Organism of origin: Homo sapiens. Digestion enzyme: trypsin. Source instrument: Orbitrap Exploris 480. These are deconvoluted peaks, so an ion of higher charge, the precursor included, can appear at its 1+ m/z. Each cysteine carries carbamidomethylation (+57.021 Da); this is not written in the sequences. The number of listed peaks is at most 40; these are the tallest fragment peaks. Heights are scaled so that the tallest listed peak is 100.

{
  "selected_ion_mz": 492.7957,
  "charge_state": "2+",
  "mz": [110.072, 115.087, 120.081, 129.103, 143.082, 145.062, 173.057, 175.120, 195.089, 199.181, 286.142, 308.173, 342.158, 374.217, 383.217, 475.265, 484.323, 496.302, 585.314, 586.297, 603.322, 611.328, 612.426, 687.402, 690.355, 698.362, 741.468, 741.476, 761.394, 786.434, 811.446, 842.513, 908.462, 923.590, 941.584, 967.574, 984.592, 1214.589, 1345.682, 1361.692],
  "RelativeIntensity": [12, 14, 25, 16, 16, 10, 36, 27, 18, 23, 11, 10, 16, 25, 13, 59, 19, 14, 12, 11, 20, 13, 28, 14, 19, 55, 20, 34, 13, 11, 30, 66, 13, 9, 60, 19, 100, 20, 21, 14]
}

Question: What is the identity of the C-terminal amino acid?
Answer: R (arginine).

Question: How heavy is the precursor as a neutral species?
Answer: By the relation M = (m/z − 1.00728) × 2, M is 983.577 Da.

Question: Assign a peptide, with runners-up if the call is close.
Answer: (+43.01)-VTEKIPVR
Match probability: 85%

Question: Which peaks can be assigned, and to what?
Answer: 175.12 -> y1; 484.32 -> y4; 612.43 -> y5; 741.47 -> y6; 842.51 -> y7; 143.08 -> b1; 115.09 -> a1; 984.59 -> precursor